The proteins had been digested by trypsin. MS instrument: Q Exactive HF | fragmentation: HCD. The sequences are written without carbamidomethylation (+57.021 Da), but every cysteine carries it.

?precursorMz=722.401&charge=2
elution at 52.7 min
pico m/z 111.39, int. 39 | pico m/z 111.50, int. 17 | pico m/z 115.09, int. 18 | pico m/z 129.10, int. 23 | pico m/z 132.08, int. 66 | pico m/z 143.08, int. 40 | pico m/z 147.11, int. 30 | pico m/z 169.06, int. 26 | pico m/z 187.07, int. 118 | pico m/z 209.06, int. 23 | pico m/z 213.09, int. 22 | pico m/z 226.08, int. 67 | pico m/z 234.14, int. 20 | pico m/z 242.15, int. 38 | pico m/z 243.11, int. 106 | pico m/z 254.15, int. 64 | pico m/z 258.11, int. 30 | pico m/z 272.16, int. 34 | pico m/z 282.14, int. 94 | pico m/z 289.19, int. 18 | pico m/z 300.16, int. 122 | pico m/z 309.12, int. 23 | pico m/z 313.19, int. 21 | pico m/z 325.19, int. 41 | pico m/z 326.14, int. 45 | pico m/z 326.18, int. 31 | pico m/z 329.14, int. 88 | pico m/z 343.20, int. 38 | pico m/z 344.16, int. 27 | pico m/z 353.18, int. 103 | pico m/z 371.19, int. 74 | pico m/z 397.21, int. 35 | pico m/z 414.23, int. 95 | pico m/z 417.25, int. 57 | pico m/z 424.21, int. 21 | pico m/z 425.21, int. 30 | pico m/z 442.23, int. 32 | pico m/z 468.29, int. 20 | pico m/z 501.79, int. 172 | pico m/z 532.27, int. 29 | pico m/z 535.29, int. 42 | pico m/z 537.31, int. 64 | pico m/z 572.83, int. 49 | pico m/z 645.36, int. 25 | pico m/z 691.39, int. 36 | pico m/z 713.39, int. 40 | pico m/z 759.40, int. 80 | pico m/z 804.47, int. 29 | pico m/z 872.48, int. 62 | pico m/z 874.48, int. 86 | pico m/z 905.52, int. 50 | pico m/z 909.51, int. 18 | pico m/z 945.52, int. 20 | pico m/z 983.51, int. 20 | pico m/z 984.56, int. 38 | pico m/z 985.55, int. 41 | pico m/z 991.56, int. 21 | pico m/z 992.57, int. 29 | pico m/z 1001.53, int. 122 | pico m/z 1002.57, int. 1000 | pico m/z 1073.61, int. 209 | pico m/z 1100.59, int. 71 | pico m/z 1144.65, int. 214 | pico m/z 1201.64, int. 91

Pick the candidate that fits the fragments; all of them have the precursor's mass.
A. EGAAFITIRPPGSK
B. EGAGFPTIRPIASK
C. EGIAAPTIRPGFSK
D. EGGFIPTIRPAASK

Chosen: C (EGIAAPTIRPGFSK). The b and y ions that match come to 5 for A, 4 for B, 17 for C and 3 for D.

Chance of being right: 0.99
Peak labels:
147.11: y1+
234.14: y2+
535.29: y5+
691.39: y6+
804.47: y7+
905.52: y8+
1002.57: y9+
501.79: y9++
1073.61: y10+
537.31: y10++
1144.65: y11+
572.83: y11++
187.07: b2+
300.16: b3+
371.19: b4+
442.23: b5+
909.51: b9+
129.10: y1-H2O+
984.56: y9-H2O+
985.55: y9-NH3+
169.06: b2-H2O+
282.14: b3-H2O+
353.18: b4-H2O+
424.21: b5-H2O+
272.16: a3+
343.20: a4+
414.23: a5+
713.39: precursor-H2O++
115.09: int. AA-CO
143.08: int. AA
242.15: int. GIA
313.19: int. GIAA
468.29: int. PTIR
Likely co-fragmented peptide: NQTVEINLDGAAAK (2+, m/z 722.37): b2+ 243.11, y3+ 289.19, b3+ 344.16, y5+ 417.25, y6+ 532.27, y7+ 645.36, y8+ 759.40, y9+ 872.48, y10+ 1001.53, y11+ 1100.59, y12+ 1201.64